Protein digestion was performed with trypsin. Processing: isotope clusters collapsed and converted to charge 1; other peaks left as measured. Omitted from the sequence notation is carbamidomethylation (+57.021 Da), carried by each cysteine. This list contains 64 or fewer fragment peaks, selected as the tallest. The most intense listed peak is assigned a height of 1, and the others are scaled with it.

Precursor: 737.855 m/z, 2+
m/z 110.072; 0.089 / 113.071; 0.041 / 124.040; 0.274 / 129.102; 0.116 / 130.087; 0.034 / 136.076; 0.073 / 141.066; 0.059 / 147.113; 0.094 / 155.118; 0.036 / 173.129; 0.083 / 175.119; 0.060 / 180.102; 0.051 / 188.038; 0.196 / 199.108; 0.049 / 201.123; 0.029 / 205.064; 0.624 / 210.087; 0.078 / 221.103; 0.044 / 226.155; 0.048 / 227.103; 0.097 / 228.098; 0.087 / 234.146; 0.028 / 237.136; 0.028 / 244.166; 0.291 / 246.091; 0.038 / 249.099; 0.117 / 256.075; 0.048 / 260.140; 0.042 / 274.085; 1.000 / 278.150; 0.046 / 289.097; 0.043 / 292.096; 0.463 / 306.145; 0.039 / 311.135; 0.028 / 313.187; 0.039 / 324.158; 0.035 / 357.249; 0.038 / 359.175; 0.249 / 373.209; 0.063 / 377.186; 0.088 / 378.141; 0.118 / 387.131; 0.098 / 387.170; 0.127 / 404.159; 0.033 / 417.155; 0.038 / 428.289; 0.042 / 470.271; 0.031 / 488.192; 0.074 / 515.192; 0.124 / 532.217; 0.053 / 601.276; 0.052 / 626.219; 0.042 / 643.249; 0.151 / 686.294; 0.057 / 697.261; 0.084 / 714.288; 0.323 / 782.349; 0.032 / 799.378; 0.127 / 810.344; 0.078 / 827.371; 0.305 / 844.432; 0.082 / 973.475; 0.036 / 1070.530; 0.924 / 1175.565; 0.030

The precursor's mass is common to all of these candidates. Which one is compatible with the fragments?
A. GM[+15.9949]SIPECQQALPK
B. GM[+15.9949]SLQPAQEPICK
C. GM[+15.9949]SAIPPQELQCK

The answer is A. b and y ions matched: 9 for A, 4 for B and 3 for C.

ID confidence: firm, 99%
Labelled peaks:
| m/z | ion |
|---|---|
| 129.10 | y1-H2O |
| 130.09 | y1-NH3 |
| 141.07 | b2-CH4SO |
| 147.11 | y1 |
| 173.13 | SI-CO internal |
| 199.11 | PE-CO internal |
| 201.12 | SI internal |
| 205.06 | b2 |
| 226.16 | y2-H2O |
| 227.10 | PE internal |
| 228.10 | b3-CH4SO |
| 244.17 | y2 |
| 274.09 | b3-H2O |
| 289.10 | CQ internal |
| 292.10 | b3 |
| 313.19 | QAL internal |
| 357.25 | y3 |
| 387.13 | PEC internal |
| 387.17 | b4-H2O |
| 417.16 | CQQ internal |
| 428.29 | y4 |
| 488.19 | CQQA internal |
| 515.19 | PECQ internal |
| 643.25 | PECQQ internal |
| 714.29 | PECQQA internal |
| 844.43 | y7 |
| 973.48 | y8 |
| 1070.53 | y9 |